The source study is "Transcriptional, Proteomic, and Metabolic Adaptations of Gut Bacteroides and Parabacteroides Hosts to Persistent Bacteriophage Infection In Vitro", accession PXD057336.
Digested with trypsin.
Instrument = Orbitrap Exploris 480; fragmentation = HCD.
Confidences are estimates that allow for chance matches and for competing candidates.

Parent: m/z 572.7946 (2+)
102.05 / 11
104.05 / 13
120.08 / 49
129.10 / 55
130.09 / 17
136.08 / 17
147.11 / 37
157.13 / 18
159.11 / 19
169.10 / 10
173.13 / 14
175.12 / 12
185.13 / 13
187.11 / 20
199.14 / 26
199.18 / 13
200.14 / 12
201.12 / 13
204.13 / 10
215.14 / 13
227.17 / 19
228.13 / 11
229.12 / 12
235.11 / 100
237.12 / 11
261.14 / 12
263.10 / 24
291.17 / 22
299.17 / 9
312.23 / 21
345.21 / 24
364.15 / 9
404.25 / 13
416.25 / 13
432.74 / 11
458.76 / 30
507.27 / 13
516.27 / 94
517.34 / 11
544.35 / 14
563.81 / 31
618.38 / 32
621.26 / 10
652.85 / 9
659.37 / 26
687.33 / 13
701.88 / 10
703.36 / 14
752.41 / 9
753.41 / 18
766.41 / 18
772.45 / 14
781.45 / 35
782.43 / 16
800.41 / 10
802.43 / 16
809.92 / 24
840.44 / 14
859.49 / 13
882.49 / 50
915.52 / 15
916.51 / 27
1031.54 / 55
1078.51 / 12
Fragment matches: [(147.11, "y1"), (204.13, "y2"), (291.17, "y3"), (404.25, "y4"), (517.34, "y5"), (618.38, "y6"), (781.45, "y7"), (882.49, "y8"), (263.10, "b2"), (364.15, "b3"), (129.10, "y1-H2O"), (130.09, "y1-NH3"), (187.11, "y2-NH3"), (432.74, "y8-H2O^2+"), (235.11, "a2"), (120.08, "imm F"), (136.08, "imm Y")]
Assignment: DFTYTLLSGK
Estimated probability: 0.99
Could also be: none found
Molecular formula: C53H81N11O17; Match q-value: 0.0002; Measured neutral mass: 1143.575 Da